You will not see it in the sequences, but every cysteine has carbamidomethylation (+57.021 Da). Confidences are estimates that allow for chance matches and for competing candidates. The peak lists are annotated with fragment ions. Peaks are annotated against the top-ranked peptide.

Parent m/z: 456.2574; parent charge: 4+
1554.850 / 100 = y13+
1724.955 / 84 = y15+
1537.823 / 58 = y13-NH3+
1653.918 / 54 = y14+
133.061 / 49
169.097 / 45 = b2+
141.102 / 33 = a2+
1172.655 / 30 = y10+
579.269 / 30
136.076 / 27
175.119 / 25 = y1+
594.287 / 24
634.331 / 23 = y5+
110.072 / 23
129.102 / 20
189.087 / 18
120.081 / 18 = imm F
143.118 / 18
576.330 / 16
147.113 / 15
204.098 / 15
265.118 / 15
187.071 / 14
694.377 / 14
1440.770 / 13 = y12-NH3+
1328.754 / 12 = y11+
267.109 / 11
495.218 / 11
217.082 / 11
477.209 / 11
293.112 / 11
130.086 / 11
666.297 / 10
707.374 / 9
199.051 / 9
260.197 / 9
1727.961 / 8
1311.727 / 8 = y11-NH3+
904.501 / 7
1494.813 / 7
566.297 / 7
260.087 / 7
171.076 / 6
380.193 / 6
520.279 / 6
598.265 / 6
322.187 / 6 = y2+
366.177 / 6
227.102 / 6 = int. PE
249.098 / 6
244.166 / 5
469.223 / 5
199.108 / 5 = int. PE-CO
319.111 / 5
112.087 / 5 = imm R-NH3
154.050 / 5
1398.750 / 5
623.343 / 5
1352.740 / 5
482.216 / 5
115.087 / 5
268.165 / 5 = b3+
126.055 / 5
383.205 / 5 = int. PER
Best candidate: PAVPERPATLRPQSFR
ID confidence: firm, 99%
Bonds covered: 8 of 15
Precursor neutral mass: 1821.000 Da

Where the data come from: Organisms in this study: Spodoptera frugiperda and Trichoplusia ni. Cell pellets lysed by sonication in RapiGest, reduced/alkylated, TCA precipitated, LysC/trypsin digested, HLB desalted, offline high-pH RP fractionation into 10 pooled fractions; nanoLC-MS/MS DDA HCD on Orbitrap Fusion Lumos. Recorded for this sample: strain: Sf21; material: cells; extract: tryptic peptides, high pH reversed-phase prefractionated; method: MaxQuant Andromeda peak list, HCD FTMS. Proteins were cut into peptides with trypsin. Note that fragments of known charge are reported as if singly charged.